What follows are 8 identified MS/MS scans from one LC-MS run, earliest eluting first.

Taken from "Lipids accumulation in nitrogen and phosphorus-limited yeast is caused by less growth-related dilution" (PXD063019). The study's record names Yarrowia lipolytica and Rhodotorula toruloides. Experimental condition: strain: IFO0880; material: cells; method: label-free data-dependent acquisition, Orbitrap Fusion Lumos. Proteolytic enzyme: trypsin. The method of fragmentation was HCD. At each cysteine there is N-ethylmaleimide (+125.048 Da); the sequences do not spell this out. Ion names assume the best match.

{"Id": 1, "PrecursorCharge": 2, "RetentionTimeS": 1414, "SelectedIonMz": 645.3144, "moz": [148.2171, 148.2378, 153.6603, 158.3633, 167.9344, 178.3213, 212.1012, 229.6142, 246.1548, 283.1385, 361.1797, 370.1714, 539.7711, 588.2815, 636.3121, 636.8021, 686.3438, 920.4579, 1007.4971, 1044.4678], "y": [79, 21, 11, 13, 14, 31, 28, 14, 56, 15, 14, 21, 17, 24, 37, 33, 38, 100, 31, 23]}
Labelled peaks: 246.1548 [y2 +AR], 361.1797 [y3 +D], 686.3438 [y6 +PLD], 920.4579 [y8 +PH], 1007.4971 [y9 +S], 539.7711 [y10++ +A], 212.1012 [b2 +NP], 283.1385 [b3 +A], 370.1714 [b4 +S], 1044.4678 [b10], 636.3121 [precursor-H2O++], 636.8021 [precursor-NH3++]
Proposed peptide: NPASPHPLDDAR
Confidence: 99%
Elemental formula: C54H84N18O19

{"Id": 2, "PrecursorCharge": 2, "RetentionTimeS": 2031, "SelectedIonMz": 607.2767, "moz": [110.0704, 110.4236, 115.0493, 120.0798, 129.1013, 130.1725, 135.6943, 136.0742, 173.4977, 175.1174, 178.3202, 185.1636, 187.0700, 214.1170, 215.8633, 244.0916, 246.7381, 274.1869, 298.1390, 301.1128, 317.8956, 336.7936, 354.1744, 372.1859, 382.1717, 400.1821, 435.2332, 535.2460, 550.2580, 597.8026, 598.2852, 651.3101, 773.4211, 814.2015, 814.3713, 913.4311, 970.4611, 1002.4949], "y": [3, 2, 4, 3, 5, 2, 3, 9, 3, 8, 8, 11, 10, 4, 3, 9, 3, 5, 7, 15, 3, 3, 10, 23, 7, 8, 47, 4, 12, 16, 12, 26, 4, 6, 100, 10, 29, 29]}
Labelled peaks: 175.1174 [y1 +R], 435.2332 [y3 +PY], 550.2580 [y4 +D], 651.3101 [y5 +T], 814.3713 [y6 +Y], 913.4311 [y7 +V], 970.4611 [y8 +G], 115.0493 [b2 +GG], 244.0916 [b3 +E], 301.1128 [b4 +G], 400.1821 [b5 +V], 382.1717 [b5-H2O], 372.1859 [a5], 187.0700 [internal GE], 136.0742 [imm. Y]
Proposed peptide: GGEGVYTDPYR
Confidence: 99%
Elemental formula: C53H76N14O19

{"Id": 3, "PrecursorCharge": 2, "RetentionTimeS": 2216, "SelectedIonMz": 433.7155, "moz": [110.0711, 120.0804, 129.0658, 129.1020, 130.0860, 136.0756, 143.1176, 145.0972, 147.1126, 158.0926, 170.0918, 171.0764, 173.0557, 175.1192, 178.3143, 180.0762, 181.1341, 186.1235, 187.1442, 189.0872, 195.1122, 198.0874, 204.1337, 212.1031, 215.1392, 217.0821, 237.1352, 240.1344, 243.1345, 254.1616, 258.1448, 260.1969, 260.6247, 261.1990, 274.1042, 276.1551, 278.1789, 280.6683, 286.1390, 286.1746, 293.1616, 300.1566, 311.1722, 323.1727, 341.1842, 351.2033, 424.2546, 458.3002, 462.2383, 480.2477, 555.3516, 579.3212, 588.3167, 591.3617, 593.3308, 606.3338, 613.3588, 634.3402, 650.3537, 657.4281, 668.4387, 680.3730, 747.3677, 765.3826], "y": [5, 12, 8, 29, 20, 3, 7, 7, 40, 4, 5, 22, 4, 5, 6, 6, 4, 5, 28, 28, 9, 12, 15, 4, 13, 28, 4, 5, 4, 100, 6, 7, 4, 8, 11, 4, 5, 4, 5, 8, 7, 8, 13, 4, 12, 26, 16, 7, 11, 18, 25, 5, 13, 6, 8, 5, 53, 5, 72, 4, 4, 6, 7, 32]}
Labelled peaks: 147.1126 [y1 +K], 204.1337 [y2 +G], 351.2033 [y3 +F], 480.2477 [y4 +E], 593.3308 [y5 +I], 650.3537 [y6 +G], 765.3826 [y7 +D], 217.0821 [b2 +TD], 274.1042 [b3 +G], 129.1020 [y1-H2O], 130.0860 [y1-NH3], 186.1235 [y2-H2O], 462.2383 [y4-H2O], 747.3677 [y7-H2O], 189.0872 [a2], 286.1390 [internal DGI], 300.1566 [internal GIE], 120.0804 [imm. F]
Proposed peptide: TDGIEFGK
Confidence: 99%
Elemental formula: C38H59N9O14

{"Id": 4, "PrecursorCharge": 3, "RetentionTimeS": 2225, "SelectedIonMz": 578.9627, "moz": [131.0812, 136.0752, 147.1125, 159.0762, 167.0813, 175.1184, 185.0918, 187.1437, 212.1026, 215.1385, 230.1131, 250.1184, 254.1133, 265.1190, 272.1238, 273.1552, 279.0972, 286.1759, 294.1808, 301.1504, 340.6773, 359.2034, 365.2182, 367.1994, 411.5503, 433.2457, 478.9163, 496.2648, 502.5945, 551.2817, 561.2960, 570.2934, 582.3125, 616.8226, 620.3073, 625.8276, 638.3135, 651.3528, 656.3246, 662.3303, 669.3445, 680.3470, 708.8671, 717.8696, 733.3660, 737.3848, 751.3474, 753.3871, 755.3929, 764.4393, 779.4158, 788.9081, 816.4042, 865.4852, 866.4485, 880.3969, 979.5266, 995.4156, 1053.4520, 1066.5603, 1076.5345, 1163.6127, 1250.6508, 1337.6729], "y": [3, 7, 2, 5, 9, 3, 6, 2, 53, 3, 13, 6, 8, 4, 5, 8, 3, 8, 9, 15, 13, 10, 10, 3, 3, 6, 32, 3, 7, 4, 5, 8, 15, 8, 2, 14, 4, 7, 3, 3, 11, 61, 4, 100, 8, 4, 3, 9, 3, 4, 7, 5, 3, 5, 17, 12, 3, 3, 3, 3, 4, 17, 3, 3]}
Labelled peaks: 175.1184 [y1 +R], 359.2034 [y3 +PS], 496.2648 [y4 +H], 680.3470 [y6 +PS], 340.6773 [y6++], 779.4158 [y7 +V], 866.4485 [y8 +S], 979.5266 [y9 +L], 1066.5603 [y10 +S], 1163.6127 [y11 +P], 582.3125 [y11++], 1250.6508 [y12 +S], 625.8276 [y12++], 1337.6729 [y13 +S], 669.3445 [y13++], 717.8696 [y14++ +P], 753.3871 [y15++ +A], 502.5945 [y15+++], 788.9081 [y16++ +A], 159.0762 [b2 +AS], 230.1131 [b3 +A], 301.1504 [b4 +A], 662.3303 [y6-H2O], 616.8226 [y12-H2O++], 708.8671 [y14-H2O++], 212.1026 [b3-H2O], 131.0812 [a2], 273.1552 [a4], 167.0813 [internal PS-H2O], 185.0918 [internal PS], 254.1133 [internal PSS-H2O], 272.1238 [internal PSS]
Proposed peptide: ASAAPSSPSLSVPSHPSR
Confidence: 99%
Elemental formula: C73H119N23O26

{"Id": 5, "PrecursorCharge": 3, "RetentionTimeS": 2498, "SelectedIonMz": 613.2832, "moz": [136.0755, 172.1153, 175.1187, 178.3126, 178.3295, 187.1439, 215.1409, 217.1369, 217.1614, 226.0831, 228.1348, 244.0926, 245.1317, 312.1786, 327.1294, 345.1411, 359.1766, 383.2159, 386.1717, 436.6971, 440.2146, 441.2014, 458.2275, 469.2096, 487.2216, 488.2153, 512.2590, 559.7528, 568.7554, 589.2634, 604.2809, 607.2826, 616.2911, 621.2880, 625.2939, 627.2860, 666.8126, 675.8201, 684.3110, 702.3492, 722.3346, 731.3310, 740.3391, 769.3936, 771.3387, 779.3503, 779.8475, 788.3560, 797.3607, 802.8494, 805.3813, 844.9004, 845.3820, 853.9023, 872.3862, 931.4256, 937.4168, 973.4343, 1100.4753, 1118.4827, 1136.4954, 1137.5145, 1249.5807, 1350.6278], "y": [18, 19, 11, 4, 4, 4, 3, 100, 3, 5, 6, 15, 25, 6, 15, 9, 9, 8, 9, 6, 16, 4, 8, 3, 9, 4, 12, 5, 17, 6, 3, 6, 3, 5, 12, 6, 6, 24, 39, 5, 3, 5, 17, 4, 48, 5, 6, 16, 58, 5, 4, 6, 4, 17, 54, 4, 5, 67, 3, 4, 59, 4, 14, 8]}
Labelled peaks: 175.1187 [y1 +R], 312.1786 [y2 +H], 383.2159 [y3 +A], 512.2590 [y4 +E], 627.2860 [y5 +D], 684.3110 [y6 +G], 771.3387 [y7 +S], 386.1717 [y7++], 872.3862 [y8 +T], 436.6971 [y8++], 973.4343 [y9 +T], 487.2216 [y9++], 1136.4954 [y10 +Y], 568.7554 [y10++], 1249.5807 [y11 +L], 625.2939 [y11++], 1350.6278 [y12 +T], 675.8201 [y12++], 740.3391 [y13++ +E], 797.3607 [y14++ +N], 853.9023 [y15++ +L], 245.1317 [b2 +ML], 359.1766 [b3 +N], 488.2153 [b4 +E], 589.2634 [b5 +T], 702.3492 [b6 +L], 1118.4827 [y10-H2O], 559.7528 [y10-H2O++], 616.2911 [y11-H2O++], 666.8126 [y12-H2O++], 731.3310 [y13-H2O++], 788.3560 [y14-H2O++], 844.9004 [y15-H2O++], 845.3820 [y15-NH3++], 1137.5145 [b10-NH3], 217.1369 [a2], 607.2826 [precursor-H2O+++], 187.1439 [internal TL-CO], 215.1409 [internal TL], 226.0831 [internal NE-H2O], 228.1348 [internal LN], 244.0926 [internal NE], 327.1294 [internal NET-H2O], 345.1411 [internal NET], 458.2275 [internal LNET], 136.0755 [imm. Y]
Proposed peptide: MLNETLYTTSGDEAHR
Confidence: 99%
Elemental formula: C76H120N22O29S

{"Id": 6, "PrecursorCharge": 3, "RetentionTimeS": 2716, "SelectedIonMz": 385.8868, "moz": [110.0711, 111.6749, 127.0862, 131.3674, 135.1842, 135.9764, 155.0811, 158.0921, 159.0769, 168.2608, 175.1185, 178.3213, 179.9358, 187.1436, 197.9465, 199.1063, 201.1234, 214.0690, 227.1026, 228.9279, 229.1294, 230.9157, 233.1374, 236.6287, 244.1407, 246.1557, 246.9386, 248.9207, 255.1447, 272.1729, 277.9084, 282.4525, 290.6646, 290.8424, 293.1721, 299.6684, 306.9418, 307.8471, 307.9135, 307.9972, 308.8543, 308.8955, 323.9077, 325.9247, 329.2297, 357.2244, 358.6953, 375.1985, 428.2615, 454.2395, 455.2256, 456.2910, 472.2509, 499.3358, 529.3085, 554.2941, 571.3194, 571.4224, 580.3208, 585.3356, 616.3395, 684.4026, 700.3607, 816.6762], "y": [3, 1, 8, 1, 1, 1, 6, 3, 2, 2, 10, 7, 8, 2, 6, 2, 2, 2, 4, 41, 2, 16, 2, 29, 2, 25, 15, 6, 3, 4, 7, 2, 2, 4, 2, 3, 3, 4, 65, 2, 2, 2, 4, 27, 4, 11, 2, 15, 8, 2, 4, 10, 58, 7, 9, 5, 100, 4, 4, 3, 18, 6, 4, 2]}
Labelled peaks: 175.1185 [y1 +R], 246.1557 [y2 +A], 375.1985 [y3 +E], 472.2509 [y4 +P], 236.6287 [y4++], 585.3356 [y5 +L], 293.1721 [y5++], 700.3607 [y6 +D], 244.1407 [b2 +RS], 357.2244 [b3 +L], 456.2910 [b4 +V], 571.3194 [b5 +D], 684.4026 [b6 +L], 158.0921 [y1-NH3], 229.1294 [y2-NH3], 454.2395 [y4-H2O], 455.2256 [y4-NH3], 554.2941 [b5-NH3], 329.2297 [a3], 199.1063 [internal PE-CO], 201.1234 [internal SL], 227.1026 [internal PE]
Proposed peptide: RSLVDLPEAR
Confidence: 99%
Elemental formula: C49H86N16O16

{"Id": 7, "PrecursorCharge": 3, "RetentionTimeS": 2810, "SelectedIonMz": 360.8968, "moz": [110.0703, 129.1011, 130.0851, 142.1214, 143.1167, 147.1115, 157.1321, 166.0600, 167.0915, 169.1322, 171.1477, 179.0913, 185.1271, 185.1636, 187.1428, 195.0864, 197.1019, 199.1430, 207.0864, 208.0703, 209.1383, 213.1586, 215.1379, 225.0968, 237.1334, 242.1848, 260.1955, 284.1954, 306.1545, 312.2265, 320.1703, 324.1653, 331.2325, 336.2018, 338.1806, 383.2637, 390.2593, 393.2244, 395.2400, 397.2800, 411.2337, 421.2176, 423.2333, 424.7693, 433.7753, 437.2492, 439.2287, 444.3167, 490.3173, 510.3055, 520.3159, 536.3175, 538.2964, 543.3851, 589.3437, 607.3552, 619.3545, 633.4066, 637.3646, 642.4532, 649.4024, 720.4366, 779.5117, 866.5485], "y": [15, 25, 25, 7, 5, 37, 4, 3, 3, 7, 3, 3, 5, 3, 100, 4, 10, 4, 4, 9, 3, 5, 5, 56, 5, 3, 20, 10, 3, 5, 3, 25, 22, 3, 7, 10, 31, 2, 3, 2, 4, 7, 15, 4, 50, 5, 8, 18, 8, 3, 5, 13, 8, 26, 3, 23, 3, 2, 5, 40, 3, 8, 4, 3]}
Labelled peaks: 147.1115 [y1 +K], 260.1955 [y2 +L], 331.2325 [y3 +A], 444.3167 [y4 +I], 543.3851 [y5 +V], 642.4532 [y6 +V], 779.5117 [y7 +H], 390.2593 [y7++], 866.5485 [y8 +S], 433.7753 [y8++], 490.3173 [y9++ +I], 215.1379 [b2 +TI], 439.2287 [b4 +SH], 538.2964 [b5 +V], 637.3646 [b6 +V], 129.1011 [y1-H2O], 130.0851 [y1-NH3], 242.1848 [y2-H2O], 424.7693 [y8-H2O++], 421.2176 [b4-H2O], 619.3545 [b6-H2O], 187.1428 [a2], 411.2337 [a4], 510.3055 [a5], 157.1321 [internal IA-CO], 171.1477 [internal VV-CO], 185.1271 [internal IA], 185.1636 [internal VI-CO], 197.1019 [internal SH-CO], 199.1430 [internal VV], 207.0864 [internal SH-H2O], 209.1383 [internal HV-CO], 213.1586 [internal VI], 225.0968 [internal SH], 237.1334 [internal HV], 284.1954 [internal VIA], 306.1545 [internal SHV-H2O], 312.2265 [internal VVI], 320.1703 [internal ISH-H2O], 324.1653 [internal SHV], 336.2018 [internal HVV], 338.1806 [internal ISH], 383.2637 [internal VVIA], 397.2800 [internal VIAL], 423.2333 [internal SHVV], 437.2492 [internal ISHV], 110.0703 [imm. H]
Proposed peptide: TISHVVIALK
Confidence: 99%
Elemental formula: C50H89N13O13

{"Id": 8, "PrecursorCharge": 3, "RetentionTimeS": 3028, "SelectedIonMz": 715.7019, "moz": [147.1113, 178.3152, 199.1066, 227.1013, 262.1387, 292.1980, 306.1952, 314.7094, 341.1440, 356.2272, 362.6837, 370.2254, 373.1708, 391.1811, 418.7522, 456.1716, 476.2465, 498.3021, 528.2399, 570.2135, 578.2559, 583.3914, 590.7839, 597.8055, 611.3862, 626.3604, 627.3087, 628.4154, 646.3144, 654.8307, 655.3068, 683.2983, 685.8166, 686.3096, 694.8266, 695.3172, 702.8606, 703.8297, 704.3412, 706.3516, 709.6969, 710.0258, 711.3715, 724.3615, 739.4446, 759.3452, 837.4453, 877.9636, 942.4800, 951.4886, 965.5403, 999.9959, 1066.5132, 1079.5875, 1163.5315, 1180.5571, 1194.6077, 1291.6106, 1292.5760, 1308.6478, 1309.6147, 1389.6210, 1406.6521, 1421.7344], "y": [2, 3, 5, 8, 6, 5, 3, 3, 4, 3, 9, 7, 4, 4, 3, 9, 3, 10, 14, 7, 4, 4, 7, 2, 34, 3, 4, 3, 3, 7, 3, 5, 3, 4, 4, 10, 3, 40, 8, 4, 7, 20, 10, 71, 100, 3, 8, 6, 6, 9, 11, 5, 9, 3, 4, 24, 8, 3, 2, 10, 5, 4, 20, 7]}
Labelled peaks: 147.1113 [y1 +K], 262.1387 [y2 +D], 391.1811 [y3 +E], 528.2399 [y4 +H], 627.3087 [y5 +V], 724.3615 [y6 +P], 362.6837 [y6++], 837.4453 [y7 +L], 951.4886 [y8 +N], 476.2465 [y8++], 1066.5132 [y9 +D], 1180.5571 [y10 +N], 590.7839 [y10++], 655.3068 [y11++ +E], 1406.6521 [y12 +P], 703.8297 [y12++], 498.3021 [b4], 611.3862 [b5 +L], 306.1952 [b5++], 739.4446 [b6 +Q], 370.2254 [b6++], 418.7522 [b7++ +P], 965.5403 [b8 +E], 1079.5875 [b9 +N], 1194.6077 [b10 +D], 597.8055 [b10++], 1308.6478 [b11 +N], 654.8307 [b11++], 1421.7344 [b12 +L], 711.3715 [b12++], 877.9636 [b15++ +PVH], 942.4800 [b16++ +E], 999.9959 [b17++ +D], 373.1708 [y3-H2O], 706.3516 [y6-H2O], 1163.5315 [y10-NH3], 1292.5760 [y11-NH3], 1389.6210 [y12-NH3], 694.8266 [y12-H2O++], 695.3172 [y12-NH3++], 759.3452 [y13-NH3++], 646.3144 [b11-NH3++], 702.8606 [b12-NH3++], 583.3914 [a5], 709.6969 [precursor-H2O+++], 710.0258 [precursor-NH3+++], 199.1066 [internal PE-CO], 227.1013 [internal PE], 341.1440 [internal PEN], 456.1716 [internal PEND], 570.2135 [internal PENDN], 578.2559 [internal PVHED], 683.2983 [internal PENDNL]
Proposed peptide: IRDLLQPENDNLPVHEDK
Confidence: 99%
Elemental formula: C92H149N27O32